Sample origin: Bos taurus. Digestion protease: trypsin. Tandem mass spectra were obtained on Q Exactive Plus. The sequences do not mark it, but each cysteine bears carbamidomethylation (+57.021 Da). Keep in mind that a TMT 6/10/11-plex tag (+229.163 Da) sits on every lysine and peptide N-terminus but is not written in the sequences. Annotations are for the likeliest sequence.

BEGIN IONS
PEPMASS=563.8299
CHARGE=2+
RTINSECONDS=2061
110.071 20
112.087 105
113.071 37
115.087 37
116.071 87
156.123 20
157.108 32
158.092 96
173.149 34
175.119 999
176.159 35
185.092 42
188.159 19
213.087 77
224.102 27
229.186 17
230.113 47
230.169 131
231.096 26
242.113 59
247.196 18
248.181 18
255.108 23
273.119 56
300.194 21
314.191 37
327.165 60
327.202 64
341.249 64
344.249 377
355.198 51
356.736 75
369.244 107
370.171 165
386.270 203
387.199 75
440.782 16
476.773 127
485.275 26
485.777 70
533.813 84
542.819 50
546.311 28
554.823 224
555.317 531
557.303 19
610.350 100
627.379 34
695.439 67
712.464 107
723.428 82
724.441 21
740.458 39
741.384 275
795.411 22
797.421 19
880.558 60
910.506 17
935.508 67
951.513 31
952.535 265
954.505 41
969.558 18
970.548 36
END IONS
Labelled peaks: 175.119 is y1 | 387.199 is y3 | 557.303 is y5 | 741.384 is y7 | 386.270 is b1 | 627.379 is b4 | 314.191 is b4^2 | 740.458 is b5 | 952.535 is b7 | 476.773 is b7^2 | 157.108 is y1-H2O | 158.092 is y1-NH3 | 273.119 is y2-NH3 | 370.171 is y3-NH3 | 610.350 is b4-NH3 | 723.428 is b5-NH3 | 935.508 is b7-NH3 | 712.464 is a5 | 554.823 is precursor-H2O^2 | 555.317 is precursor-NH3^2 | 185.092 is int(PS) | 213.087 is int(PD) | 224.102 is int(PSG-H2O) | 242.113 is int(PSG) | 355.198 is int(PSGI) | 112.087 is immonium R-NH3 | 230.169 is whole tag
First choice: RPSGIPDR [0.98]
Modified residues: only the fixed ones
Elemental formula: C45[13C]4H84N15[15N]O14
Calculated monoisotopic mass: 1125.6457 Da
Backbone bonds with an ion: 5 of 7
Measured neutral mass: 1125.645 Da